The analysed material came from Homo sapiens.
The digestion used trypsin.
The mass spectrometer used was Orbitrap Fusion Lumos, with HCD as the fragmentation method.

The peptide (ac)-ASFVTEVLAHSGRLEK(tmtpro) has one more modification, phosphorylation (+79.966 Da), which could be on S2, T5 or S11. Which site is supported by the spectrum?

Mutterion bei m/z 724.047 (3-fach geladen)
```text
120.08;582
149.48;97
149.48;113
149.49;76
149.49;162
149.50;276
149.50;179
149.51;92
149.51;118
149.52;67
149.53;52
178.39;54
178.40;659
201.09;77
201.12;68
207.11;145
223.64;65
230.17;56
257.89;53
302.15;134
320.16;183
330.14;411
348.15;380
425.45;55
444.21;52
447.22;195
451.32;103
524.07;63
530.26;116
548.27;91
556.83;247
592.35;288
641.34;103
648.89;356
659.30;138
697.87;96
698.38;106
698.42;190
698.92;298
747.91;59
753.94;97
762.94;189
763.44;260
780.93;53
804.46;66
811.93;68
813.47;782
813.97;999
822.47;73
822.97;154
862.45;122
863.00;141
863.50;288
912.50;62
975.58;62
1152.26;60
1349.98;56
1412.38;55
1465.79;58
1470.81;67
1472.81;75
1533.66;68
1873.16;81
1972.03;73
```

S11 is the modified position, so the peptide reads (ac)-ASFVTEVLAHS(ph)GRLEK(tmtpro). What is seen for b(5) at 548.27, y(8)^2 at 641.34 and y(9)^2 at 697.87 fits S11 and does not fit T5. S11, not S2, is consistent with b(3) at 348.15, b(4) at 447.22 and y(12)^2 at 862.45.

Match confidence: high, 99%
Fragment ions: Imm-F 120.08, b(2) 201.09, int. VT 201.12, a(3) 320.16, b(3)-H2O 330.14, b(3) 348.15, b(4) 447.22, y(1) 451.32, b(5)-H2O 530.26, b(5) 548.27, y(7)-H3PO4^2 556.83, y(8)-H3PO4^2 592.35, y(8)^2 641.34, y(9)-H3PO4^2 648.89, b(6)-H2O 659.30, y(9)^2 697.87, y(9)^2 M+1 698.38, y(10)-H3PO4^2 698.42, y(10)-H3PO4^2 M+1 698.92, y(11)-H3PO4^2 762.94, y(11)-H3PO4^2 M+1 763.44, y(11)^2 811.93, y(12)-H3PO4^2 813.47, y(12)-H3PO4^2 M+1 813.97, y(12)^2 862.45, y(13)-H3PO4^2 863.00, y(13)-H3PO4^2 M+1 863.50, y(6)-H3PO4 975.58